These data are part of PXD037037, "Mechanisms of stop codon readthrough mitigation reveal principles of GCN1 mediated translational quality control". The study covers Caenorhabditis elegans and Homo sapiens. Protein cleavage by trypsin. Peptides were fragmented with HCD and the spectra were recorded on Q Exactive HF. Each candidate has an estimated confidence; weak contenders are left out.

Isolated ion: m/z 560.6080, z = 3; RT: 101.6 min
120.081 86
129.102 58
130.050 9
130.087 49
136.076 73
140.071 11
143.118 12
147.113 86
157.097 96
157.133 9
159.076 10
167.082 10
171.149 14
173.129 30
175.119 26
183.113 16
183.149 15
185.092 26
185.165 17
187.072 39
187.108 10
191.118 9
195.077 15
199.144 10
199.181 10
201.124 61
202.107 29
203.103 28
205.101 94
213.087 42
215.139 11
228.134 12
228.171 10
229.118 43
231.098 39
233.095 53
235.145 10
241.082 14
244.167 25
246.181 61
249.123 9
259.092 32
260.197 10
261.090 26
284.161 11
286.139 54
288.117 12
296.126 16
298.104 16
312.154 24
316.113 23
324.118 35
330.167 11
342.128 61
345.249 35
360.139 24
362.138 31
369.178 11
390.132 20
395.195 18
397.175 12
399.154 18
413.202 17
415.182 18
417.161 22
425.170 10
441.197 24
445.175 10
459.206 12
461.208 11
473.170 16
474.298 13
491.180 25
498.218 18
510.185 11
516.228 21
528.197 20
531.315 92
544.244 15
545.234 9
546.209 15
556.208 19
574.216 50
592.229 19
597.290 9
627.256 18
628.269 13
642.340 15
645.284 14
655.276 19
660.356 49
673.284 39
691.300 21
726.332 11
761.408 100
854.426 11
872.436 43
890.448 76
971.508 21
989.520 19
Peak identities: 147.113 y1; 246.181 y2; 345.249 y3; 173.129 y3^2+; 531.315 y5; 660.356 y6; 761.408 y7; 890.448 y8; 989.520 y9; 233.095 b2; 362.138 b3; 491.180 b4; 592.229 b5; 691.300 b6; 129.102 y1-H2O; 130.087 y1-NH3; 228.171 y2-H2O; 642.340 y6-H2O; 872.436 y8-H2O; 971.508 y9-H2O; 473.170 b4-H2O; 574.216 b5-H2O; 673.284 b6-H2O; 205.101 a2; 286.139 int. GEV; 288.117 int. TEG; 298.104 int. EGE-H2O; 312.154 int. ETV-H2O; 316.113 int. EGE; 330.167 int. ETV; 342.128 int. EET-H2O; 360.139 int. EET; 390.132 int. MEE; 415.182 int. EGEV; 417.161 int. ETEG; 459.206 int. EETV
Putative IDs:
1. TMEETVVETEGEVVK - almost certain
Modified residues: none
Formula: C70H118N16O29S
Theoretical neutral mass: 1678.7971 Da
Error: +3.0 ppm
Bonds covered: 12 of 14
Source protein: Arrestin C-terminal-like domain-containing protein (arrd-25, Q17624)
Protein positions: 431-445
Neutral mass: 1678.802 Da
Stretches of unproven order: T1-M2, G11-E12